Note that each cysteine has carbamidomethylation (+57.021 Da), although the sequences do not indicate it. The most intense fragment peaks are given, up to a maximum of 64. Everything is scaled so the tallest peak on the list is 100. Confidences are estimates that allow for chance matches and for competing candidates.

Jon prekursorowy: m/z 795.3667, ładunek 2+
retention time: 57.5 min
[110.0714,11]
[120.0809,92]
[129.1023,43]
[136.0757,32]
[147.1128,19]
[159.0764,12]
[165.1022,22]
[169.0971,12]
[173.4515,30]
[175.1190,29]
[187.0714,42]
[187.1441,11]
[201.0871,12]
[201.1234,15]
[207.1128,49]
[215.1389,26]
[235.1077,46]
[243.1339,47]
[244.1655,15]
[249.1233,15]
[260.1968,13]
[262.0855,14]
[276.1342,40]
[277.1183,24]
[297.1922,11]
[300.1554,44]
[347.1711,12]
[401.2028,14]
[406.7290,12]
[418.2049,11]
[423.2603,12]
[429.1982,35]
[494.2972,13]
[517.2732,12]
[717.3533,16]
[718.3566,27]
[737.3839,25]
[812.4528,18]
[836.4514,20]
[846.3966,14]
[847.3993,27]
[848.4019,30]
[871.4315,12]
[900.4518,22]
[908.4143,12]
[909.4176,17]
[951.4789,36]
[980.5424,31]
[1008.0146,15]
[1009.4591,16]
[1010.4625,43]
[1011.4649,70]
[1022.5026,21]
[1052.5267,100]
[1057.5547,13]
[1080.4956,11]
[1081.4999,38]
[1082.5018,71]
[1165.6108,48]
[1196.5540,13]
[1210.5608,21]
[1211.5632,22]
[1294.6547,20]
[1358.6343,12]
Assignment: SFFQAYEAEVNER
ID confidence: almost certain
Also possible: n/a
PTMs: none
Monoisotopic mass: 1588.7158 Da
Precursor error: +1.9 ppm
Explained intensity: 20%
Backbone bonds with an ion: 8 of 12
Source protein: Aconitate hydratase B (acnB, A0AA86AM91)
Residues: 2-14
Residues whose order the peaks leave open: S1-F2, F3-Q4, A8-E9, N11-E12
Ions assigned:
| m/z | ion |
|---|---|
| 120.0809 | imm(F) |
| 136.0757 | imm(Y) |
| 175.1190 | y1 |
| 207.1128 | a2 |
| 235.1077 | b2 |
| 418.2049 | y3 |
| 517.2732 | y4 |
| 717.3533 | y6 |
| 846.3966 | y7 |
| 1009.4591 | y8 |
| 1080.4956 | y9 |

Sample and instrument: Organisms in this study: Sulfurospirillum multivorans and Sulfurospirillum cavolei NBRC 109482. Recorded for this sample: material: cells; extract: crude extract, short SDS gel cleanup. Proteins were digested with trypsin. Instrument: Orbitrap Fusion; fragmentation: HCD.